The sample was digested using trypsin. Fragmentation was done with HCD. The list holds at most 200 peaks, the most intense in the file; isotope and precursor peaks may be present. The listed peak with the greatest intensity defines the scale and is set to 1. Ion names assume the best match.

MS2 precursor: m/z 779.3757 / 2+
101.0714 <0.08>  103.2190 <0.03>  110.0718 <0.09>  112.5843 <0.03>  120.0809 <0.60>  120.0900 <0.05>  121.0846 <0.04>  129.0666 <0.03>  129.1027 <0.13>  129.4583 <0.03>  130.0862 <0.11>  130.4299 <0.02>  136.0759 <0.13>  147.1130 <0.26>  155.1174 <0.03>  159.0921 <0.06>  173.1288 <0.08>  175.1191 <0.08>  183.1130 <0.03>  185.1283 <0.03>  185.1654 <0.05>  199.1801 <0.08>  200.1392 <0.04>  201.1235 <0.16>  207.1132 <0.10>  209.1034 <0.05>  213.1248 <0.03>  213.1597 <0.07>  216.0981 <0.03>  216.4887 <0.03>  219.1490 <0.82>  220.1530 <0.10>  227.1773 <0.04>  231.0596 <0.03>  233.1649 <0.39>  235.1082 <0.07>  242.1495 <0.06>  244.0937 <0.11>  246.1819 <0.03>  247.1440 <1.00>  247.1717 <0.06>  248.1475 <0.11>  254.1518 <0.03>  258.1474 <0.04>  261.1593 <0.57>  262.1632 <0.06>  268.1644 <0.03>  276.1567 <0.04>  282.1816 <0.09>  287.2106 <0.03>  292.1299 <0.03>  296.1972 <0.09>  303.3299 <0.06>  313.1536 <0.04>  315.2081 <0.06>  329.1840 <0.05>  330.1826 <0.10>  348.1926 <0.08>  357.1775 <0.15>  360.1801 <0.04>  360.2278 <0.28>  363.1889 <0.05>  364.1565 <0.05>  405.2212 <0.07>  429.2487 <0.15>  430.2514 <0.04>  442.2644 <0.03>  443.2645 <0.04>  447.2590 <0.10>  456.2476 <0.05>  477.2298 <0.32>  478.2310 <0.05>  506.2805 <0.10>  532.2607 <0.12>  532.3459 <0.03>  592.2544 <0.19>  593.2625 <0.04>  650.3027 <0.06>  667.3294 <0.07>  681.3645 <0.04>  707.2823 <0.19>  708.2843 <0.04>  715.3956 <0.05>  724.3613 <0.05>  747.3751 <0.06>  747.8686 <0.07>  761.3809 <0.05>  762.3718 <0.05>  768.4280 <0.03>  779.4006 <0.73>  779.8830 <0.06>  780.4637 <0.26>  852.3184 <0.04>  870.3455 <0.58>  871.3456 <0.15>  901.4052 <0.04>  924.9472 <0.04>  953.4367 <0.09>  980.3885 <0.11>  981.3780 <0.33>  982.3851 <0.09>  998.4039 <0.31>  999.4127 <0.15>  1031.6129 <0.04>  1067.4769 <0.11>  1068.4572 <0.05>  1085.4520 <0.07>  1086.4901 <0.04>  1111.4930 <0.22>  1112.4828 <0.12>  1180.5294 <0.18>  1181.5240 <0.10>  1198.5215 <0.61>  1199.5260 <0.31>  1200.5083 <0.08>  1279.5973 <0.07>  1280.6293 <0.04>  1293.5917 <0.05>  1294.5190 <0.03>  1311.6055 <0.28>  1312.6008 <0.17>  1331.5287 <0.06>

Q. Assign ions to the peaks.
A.
m/z 101.07: immonium Q
m/z 120.08: immonium F
m/z 121.08: immonium F 13C
m/z 129.10: y1-H2O
m/z 130.09: y1-NH3
m/z 136.08: immonium Y
m/z 147.11: y1
m/z 173.13: LS-CO internal
m/z 183.11: LS-H2O internal
m/z 201.12: LS internal
m/z 219.15: a2
m/z 220.15: a2 13C
m/z 231.06: DD internal
m/z 233.16: FL-CO internal
m/z 242.15: LQ internal
m/z 247.14: b2
m/z 248.15: b2 13C
m/z 258.15: y2-H2O
m/z 261.16: FL internal
m/z 262.16: FL internal 13C
m/z 276.16: y2
m/z 292.13: QY internal
m/z 329.18: SLQ internal
m/z 330.18: FLS-H2O internal
m/z 348.19: FLS internal
m/z 360.23: b3
m/z 363.19: y3
m/z 429.25: b4-H2O
m/z 430.25: b4-H2O 13C
m/z 442.26: LSLQ internal
m/z 447.26: b4
m/z 477.23: y5
m/z 478.23: y5 13C
m/z 592.25: y6
m/z 593.26: y6 13C
m/z 707.28: y7
m/z 708.28: y7 13C
m/z 870.35: y8
m/z 871.35: y8 13C
m/z 980.39: y9-H2O
m/z 981.38: y9-NH3
m/z 982.39: y9-NH3 13C
m/z 998.40: y9
m/z 999.41: y9 13C
m/z 1111.49: y10
m/z 1198.52: y11
m/z 1199.53: y11 13C
m/z 1293.59: y12-H2O
m/z 1311.61: y12
m/z 1312.60: y12 13C

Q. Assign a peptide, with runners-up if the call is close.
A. VFLSLQYDDGGSEK
Confidence in the match: confident
Runners-up: none close

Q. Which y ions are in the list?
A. y1, y2, y3, y5, y6, y7, y8, y9, y10, y11 and y12.

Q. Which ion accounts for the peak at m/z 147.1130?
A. The ion at m/z 147.1130 is y1, corresponding to the last residue (K), charge 1+.

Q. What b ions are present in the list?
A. b2, b3 and b4.